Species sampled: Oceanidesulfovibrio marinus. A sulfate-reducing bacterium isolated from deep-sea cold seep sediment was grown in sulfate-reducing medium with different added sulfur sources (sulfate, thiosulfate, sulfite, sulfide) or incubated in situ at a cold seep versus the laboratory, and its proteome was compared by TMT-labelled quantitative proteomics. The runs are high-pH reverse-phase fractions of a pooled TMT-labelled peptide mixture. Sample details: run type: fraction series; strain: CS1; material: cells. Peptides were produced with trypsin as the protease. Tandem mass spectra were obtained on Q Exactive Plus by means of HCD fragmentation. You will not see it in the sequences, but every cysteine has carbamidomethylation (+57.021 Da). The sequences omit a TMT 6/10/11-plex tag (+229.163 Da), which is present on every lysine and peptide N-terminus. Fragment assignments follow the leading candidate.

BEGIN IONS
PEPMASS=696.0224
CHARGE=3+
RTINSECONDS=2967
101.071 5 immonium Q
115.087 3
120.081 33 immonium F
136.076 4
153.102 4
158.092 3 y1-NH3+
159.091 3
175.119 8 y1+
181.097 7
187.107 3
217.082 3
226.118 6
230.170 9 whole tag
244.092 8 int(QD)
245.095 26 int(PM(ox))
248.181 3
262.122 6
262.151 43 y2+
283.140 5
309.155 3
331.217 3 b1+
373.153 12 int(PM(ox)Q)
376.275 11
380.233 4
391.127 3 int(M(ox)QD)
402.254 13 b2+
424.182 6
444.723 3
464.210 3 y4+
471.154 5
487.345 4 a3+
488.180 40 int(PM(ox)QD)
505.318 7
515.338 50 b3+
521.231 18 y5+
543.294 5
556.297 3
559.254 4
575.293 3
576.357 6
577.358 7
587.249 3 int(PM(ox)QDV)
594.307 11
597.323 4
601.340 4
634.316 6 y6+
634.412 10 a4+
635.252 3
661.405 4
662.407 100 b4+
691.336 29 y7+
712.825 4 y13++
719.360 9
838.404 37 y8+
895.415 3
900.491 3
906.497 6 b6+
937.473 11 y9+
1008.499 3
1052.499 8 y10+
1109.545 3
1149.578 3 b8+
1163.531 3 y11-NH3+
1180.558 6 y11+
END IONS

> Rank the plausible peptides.
TALFPM(ox)QDVFGLGSDSR (0.99)

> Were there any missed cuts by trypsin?
There are none.

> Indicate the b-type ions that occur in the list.
b1, b2, b3, b4, b6 and b8.

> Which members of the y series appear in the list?
y1, y2, y4, y5, y6, y7, y8, y9, y10, y11 and y13.